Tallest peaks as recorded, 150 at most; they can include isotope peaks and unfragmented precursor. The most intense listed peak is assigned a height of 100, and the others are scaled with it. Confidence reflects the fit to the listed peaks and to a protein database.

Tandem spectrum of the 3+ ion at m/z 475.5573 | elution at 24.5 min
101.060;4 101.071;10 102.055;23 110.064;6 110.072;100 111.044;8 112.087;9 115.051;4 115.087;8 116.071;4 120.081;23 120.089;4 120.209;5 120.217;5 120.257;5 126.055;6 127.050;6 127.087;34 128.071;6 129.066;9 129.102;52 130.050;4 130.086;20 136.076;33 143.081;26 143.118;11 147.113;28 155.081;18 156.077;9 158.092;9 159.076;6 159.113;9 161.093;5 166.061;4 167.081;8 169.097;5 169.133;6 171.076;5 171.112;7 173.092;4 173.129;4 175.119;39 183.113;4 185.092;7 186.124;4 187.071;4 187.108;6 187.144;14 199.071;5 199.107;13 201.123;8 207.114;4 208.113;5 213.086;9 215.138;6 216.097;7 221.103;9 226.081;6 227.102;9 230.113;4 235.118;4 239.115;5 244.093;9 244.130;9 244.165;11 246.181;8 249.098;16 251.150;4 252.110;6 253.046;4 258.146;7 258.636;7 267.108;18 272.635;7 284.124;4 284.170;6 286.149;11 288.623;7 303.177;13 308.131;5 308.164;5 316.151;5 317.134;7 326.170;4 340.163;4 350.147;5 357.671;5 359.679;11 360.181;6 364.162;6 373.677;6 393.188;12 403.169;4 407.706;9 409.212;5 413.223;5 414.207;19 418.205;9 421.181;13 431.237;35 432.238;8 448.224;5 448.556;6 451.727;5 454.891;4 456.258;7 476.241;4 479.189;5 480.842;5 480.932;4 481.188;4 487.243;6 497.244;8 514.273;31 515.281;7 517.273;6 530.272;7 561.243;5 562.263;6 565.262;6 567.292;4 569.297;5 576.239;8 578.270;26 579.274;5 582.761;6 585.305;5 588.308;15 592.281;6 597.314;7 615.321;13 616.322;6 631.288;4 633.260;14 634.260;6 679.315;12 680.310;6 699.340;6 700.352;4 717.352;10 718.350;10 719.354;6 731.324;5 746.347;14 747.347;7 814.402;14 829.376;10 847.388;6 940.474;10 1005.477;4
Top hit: GPEHPDLTM(+15.99)QQR [near certain]
Mods: oxidation on M9; Monoisotopic mass: 1423.6514 Da; Precursor error: -0.9 ppm; Matched intensity: 42%; Cleavages seen: 9 of 11; Taxon: Drosophila melanogaster; Observed mass: 1423.650 Da
Assigned peaks: 101.07 immonium Q, 102.06 immonium E, 110.07 immonium H, 112.09 immonium R-NH3, 127.09 a2+, 155.08 b2+, 158.09 y1-NH3+, 175.12 y1+, 284.12 b3+, 286.15 y2-NH3+, 303.18 y2+, 308.13 b6-H2O++, 308.16 y5-CH4SO++, 317.13 b6++, 326.17 internal PDL, 340.16 y5++, 350.15 internal HPD, 364.16 internal PEH, 373.68 b7++, 393.19 a4+, 403.17 b4-H2O+, 413.22 y3-H2O+, 414.21 y3-NH3+, 421.18 b4+, 431.24 y3+, 432.24 y3+ isotope, 479.19 internal EHPD, 514.27 y4-CH4SO+, 515.28 y4-CH4SO+ isotope, 561.24 y4-NH3+, 562.26 y9-H2O++, 576.24 internal PEHPD, 578.27 y4+, 579.27 y4+ isotope, 615.32 y5-CH4SO+, 616.32 y5-CH4SO+ isotope, 633.26 b6+, 634.26 b6+ isotope, 679.32 y5+, 718.35 a7+, 719.35 a7+ isotope, 746.35 b7+, 747.35 b7+ isotope, 829.38 b8-H2O+, 847.39 b8+

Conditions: Material from Drosophila melanogaster was analysed. Digest: trypsin. These are HCD spectra acquired on Q Exactive.